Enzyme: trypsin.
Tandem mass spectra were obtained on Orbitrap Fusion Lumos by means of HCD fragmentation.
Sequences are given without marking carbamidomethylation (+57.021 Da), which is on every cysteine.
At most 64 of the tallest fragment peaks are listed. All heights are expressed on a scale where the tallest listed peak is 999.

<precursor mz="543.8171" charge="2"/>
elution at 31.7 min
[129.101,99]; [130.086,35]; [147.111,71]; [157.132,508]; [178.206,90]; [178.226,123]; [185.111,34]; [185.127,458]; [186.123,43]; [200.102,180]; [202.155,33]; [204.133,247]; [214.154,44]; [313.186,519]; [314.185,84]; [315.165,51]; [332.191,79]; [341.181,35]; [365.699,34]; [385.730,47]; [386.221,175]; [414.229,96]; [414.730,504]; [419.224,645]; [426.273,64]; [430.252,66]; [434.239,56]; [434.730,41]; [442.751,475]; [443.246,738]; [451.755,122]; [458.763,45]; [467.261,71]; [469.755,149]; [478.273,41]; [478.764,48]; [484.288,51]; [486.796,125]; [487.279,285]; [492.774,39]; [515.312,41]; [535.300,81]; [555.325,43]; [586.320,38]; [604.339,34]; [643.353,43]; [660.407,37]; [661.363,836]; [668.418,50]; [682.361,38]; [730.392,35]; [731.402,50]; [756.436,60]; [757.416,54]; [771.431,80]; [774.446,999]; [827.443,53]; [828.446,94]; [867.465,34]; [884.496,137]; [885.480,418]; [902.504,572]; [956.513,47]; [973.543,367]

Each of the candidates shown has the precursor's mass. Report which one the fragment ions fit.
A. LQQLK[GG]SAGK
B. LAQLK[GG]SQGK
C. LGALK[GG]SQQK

B
Count of matched b and y ions: 5 for A, 14 for B and 4 for C.

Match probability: 99%
Ion assignments: y6 774.446 | y5 661.363 | y7-NH3++ 443.246 | y4 419.224 | y7 902.504 | b3 313.186 | a2 157.132 | y7-H2O++ 442.751 | b2 185.127 | y7-NH3 885.480 | y8 973.543 | y8++ 487.279 | y2 204.133 | AQ internal 200.102 | y7-H2O 884.496 | y7++ 451.755 | y1-H2O 129.101 | precursor-NH3++ 535.300 | y3 332.191 | y1 147.111 | b4 426.273 | y6-H2O 756.436 | y6-NH3 757.416 | y3-NH3 315.165 | QLK[GG] internal 484.288 | b5 668.418 | y8-NH3++ 478.764 | y8-NH3 956.513 | y2-H2O 186.123 | y5-H2O 643.353 | AQLK[GG] internal 555.325 | y8-H2O++ 478.273 | y1-NH3 130.086